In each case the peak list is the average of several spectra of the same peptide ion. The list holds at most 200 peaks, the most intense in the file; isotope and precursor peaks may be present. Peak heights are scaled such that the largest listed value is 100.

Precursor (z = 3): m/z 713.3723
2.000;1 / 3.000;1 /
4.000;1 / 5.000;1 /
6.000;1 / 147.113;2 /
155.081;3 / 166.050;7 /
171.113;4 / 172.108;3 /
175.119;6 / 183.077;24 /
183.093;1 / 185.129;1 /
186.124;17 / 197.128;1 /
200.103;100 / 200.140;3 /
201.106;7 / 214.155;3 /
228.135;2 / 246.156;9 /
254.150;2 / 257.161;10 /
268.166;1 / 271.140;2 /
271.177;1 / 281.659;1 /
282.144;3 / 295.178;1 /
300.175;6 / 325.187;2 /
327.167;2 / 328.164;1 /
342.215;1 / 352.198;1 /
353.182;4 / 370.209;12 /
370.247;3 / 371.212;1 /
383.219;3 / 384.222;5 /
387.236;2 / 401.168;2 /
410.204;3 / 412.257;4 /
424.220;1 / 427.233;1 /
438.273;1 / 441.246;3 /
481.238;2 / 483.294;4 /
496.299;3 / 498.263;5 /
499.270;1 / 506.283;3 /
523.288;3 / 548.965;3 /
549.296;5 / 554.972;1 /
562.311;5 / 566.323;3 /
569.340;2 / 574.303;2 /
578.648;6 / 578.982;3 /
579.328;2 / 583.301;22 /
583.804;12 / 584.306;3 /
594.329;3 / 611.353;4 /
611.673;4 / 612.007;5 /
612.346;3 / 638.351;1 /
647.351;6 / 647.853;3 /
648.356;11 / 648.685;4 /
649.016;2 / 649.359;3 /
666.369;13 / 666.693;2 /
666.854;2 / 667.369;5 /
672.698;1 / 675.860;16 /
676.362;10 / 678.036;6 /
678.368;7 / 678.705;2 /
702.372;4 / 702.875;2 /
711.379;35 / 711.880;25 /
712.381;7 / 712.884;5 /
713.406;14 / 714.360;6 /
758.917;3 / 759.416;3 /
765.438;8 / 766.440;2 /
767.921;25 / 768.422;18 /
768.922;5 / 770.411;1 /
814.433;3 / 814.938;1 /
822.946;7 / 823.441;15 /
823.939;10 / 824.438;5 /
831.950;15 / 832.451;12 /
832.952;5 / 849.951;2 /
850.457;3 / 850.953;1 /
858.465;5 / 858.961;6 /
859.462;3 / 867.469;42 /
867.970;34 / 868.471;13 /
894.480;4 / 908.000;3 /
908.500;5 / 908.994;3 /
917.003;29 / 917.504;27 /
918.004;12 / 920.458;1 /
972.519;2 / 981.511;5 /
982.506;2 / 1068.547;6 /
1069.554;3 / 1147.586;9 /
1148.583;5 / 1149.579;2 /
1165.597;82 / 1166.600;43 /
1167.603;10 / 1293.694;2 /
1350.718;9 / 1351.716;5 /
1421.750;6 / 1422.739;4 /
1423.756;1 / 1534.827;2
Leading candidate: AQVAQIAGK[+58.0055]PSSEVSMIHAR, 90%
Modified residues: carboxymethylation on K9; Matched intensity: 19%
Annotated peaks: 175.119 y1, 246.156 y2, 383.219 y3, 496.299 y4, 200.103 b2, 370.209 b4, 498.263 b5, 611.353 b6, 183.077 b2-17, 282.144 b3-17, 352.198 b4-18, 353.182 b4-17, 481.238 b5-17, 594.329 b6-17, 172.108 a2, 271.177 a3, 342.215 a4, 1069.554 parent^2+, 384.222 int AQIA, 401.168 int PSSE, 412.257 int VAQI, 427.233 int QVAQ, 201.106 b2 M+1, 371.212 b4 M+1, 499.270 b5 M+1, 612.346 b6 M+1

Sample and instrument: Biological source: Escherichia coli. MS/MS fragmentation: HCD.